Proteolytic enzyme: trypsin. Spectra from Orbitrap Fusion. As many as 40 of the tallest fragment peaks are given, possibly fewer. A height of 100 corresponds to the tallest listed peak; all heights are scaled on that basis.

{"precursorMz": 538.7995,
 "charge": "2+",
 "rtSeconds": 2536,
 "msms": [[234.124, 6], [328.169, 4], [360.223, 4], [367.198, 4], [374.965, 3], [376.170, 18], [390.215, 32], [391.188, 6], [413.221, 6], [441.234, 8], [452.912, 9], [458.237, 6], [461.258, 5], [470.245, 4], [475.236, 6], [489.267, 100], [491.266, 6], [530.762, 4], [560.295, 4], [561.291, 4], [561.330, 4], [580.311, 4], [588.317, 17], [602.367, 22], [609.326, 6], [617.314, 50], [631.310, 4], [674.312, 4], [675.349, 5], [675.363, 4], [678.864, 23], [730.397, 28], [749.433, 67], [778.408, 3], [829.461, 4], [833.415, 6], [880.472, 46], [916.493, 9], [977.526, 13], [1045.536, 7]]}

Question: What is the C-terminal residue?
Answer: Lysine, i.e. K.

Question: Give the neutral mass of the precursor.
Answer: Neutral mass = 2 × (m/z − 1.00728) = 1075.584 Da.

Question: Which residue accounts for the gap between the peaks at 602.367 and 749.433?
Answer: Spacing 147.066 -> phenylalanine (F), residue mass 147.068.

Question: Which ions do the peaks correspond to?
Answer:
390.215	y3
602.367	y5
749.433	y6
880.472	y7
977.526	y8
489.267	y8^2
328.169	b3
475.236	b4
588.317	b5
376.170	int. PMF
491.266	int. MFLV

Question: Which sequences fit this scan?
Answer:
1) VPMFLVWGK (0.99)

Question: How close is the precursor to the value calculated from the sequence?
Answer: Calculated m/z 538.8017 implies an error of -4.1 ppm.

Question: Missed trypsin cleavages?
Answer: The peptide contains none.

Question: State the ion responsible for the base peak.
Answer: The identity of the m/z 489.267 peak is y8^2: the last 8 residues (PMFLVWGK), charge 2+.

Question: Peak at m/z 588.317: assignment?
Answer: You are looking at b5 at m/z 588.317, which corresponds to the first 5 residues (VPMFL), charge 1+.